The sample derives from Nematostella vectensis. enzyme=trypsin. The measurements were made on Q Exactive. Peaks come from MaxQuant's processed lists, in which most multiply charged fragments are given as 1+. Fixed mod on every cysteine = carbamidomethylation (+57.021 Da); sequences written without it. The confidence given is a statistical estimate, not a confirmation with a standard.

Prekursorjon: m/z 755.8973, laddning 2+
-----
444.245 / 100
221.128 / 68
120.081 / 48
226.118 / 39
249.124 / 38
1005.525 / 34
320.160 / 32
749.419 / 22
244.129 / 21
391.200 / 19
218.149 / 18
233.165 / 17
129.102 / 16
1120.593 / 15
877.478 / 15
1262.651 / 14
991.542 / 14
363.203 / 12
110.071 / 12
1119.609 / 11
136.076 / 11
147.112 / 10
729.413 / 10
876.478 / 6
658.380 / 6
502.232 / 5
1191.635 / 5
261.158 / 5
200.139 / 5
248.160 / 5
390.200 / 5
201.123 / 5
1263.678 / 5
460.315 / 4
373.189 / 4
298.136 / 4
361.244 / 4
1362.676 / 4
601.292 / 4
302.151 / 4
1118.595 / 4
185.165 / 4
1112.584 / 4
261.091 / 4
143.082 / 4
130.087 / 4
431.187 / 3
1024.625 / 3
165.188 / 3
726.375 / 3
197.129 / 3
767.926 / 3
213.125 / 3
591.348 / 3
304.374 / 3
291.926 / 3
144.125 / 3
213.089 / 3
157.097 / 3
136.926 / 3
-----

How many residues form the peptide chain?
14 amino acid residues.

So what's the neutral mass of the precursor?
In daltons, 1509.780, from (m/z − 1.00728) × 2.

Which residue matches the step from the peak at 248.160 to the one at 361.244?
Delta = 113.084; match: leucine or isoleucine (L/I) (residue mass 113.084).

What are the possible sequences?
TFAAEEISAMVLTK [very strong]

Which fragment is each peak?
147.112	y1 +K
248.160	y2 +T
361.244	y3 +L
460.315	y4 +V
591.348	y5 +M
749.419	y7 +SA
991.542	y9 +EI
1120.593	y10 +E
1191.635	y11 +A
1262.651	y12 +A
249.124	b2 +TF
320.160	b3 +A
391.200	b4 +A
129.102	y1-H2O
130.087	y1-NH3
302.151	b3-H2O
373.189	b4-H2O
502.232	b5-H2O
221.128	a2
363.203	a4
143.082	int AA
201.123	int IS
120.081	imm F

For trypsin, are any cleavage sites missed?
No missed sites.

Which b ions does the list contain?
b2, b3 and b4.